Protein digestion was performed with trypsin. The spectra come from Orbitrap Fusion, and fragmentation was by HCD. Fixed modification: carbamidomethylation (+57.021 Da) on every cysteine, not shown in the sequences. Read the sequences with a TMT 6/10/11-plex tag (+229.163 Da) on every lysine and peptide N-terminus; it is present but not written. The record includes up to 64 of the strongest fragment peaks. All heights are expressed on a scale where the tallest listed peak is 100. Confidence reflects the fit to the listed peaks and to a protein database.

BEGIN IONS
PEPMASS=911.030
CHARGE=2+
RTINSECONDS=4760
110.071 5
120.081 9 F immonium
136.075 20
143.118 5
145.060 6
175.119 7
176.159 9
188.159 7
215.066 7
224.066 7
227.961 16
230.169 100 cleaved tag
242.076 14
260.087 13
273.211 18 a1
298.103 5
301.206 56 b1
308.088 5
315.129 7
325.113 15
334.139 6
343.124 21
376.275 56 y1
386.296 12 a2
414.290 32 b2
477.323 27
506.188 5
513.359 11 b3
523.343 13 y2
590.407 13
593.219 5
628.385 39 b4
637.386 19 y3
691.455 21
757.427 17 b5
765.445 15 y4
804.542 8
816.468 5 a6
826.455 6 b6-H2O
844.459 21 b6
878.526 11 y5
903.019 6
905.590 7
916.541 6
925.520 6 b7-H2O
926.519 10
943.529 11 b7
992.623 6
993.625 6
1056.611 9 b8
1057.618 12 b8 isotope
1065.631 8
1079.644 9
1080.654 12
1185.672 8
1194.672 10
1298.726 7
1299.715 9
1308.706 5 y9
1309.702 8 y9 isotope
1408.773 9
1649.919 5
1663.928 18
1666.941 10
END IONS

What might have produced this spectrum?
{"AIVDESVLQNFK": 0.99}